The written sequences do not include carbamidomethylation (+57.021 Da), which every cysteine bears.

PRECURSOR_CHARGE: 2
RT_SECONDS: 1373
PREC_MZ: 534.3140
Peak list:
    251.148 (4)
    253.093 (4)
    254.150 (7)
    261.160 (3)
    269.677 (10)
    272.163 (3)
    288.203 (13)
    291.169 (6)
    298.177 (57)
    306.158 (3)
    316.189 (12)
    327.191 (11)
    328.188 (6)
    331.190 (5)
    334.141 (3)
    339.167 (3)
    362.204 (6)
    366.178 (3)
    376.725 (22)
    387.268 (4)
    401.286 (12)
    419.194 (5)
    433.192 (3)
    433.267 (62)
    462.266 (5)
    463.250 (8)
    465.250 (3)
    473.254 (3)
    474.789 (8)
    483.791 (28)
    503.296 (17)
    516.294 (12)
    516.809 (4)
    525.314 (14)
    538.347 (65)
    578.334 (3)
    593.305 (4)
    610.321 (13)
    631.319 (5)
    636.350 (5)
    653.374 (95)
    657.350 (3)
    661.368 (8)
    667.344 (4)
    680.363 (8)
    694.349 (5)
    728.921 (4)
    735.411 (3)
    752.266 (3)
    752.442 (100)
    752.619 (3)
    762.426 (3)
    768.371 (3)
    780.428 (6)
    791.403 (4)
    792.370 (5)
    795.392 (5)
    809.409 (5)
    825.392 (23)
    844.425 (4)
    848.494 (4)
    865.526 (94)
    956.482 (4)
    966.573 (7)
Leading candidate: TTLVDHLLR, probability 0.99
Molecular formula: C47H82N14O14 | Calculated monoisotopic mass: 1066.6135 Da | Error: -0.0 ppm | Intensity explained: 75% | Cleavages seen: 7 of 8 | Species: Myxococcus xanthus
What each peak is: y2 (288.203) | y3 (401.286) | y4 (538.347) | y4^2 (269.677) | y5 (653.374) | y5^2 (327.191) | y6 (752.442) | y6^2 (376.725) | y7 (865.526) | y7^2 (433.267) | y8 (966.573) | y8^2 (483.791) | b3 (316.189) | b6 (667.344) | b7 (780.428) | y5-NH3 (636.350) | y6-NH3 (735.411) | y7-NH3 (848.494) | y8-H2O^2 (474.789) | b3-H2O (298.177) | p-H2O^2 (525.314) | HL internal (251.148) | DH internal (253.093) | LVD internal (328.188) | DHL internal (366.178)
Likely interfering peptide: VQKGDIDSFFTASGK, 3+, precursor 533.94. Ions: y3 (291.169) | y4 (362.204) | y5 (463.250) | y6 (610.321) | y8 (844.425)

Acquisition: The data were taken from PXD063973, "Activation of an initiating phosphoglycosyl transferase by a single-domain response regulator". Source organism: Myxococcus xanthus DK 1622. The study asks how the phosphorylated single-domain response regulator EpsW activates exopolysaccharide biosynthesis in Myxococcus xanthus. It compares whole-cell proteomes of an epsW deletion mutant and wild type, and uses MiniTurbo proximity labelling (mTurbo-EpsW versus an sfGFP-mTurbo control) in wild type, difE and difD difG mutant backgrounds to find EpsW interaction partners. The digestion used trypsin. The peptide ions were fragmented by HCD; the mass spectrometer was Orbitrap Exploris 480.